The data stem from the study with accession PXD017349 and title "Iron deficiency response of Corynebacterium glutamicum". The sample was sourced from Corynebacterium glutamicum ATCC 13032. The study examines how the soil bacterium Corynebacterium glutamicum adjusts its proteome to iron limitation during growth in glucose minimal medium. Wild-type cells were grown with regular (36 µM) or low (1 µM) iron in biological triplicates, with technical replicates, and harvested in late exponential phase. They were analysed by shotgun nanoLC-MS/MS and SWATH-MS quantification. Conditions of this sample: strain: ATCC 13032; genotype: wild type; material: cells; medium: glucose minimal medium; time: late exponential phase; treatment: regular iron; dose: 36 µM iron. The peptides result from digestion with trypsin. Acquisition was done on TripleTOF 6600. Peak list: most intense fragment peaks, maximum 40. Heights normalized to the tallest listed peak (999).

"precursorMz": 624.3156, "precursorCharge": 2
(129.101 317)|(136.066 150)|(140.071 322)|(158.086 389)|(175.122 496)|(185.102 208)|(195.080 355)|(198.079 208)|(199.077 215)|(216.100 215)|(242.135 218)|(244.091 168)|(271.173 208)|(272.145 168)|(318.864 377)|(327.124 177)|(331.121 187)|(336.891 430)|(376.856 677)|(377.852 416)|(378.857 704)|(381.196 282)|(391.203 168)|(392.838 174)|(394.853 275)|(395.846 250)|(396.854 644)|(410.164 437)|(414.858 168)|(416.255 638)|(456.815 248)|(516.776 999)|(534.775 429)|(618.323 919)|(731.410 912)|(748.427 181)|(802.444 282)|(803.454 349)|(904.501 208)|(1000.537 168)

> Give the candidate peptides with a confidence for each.
#1 ETNTAISDQIR, probability 0.99

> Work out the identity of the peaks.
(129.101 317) ?|(136.066 150) ?|(140.071 322) ?|(158.086 389) ?|(175.122 496) y1|(185.102 208) ?|(195.080 355) ?|(198.079 208) ?|(199.077 215) ?|(216.100 215) ?|(242.135 218) ?|(244.091 168) ?|(271.173 208) y2-NH3|(272.145 168) ?|(318.864 377) ?|(327.124 177) b3-H2O|(331.121 187) ?|(336.891 430) ?|(376.856 677) ?|(377.852 416) ?|(378.857 704) ?|(381.196 282) ?|(391.203 168) ?|(392.838 174) ?|(394.853 275) ?|(395.846 250) ?|(396.854 644) ?|(410.164 437) ?|(414.858 168) ?|(416.255 638) y3|(456.815 248) ?|(516.776 999) ?|(534.775 429) ?|(618.323 919) y5|(731.410 912) y6|(748.427 181) ?|(802.444 282) y7|(803.454 349) ?|(904.501 208) ?|(1000.537 168) ?

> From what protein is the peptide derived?
Uncharacterized protein (Cgl0535, Q8NSY0), residues 306 to 316.

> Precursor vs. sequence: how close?
Expected m/z 624.3149; deviation +1.0 ppm.

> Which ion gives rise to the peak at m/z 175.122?
Identity of m/z 175.122: y1 - the last residue (R), charge 1+.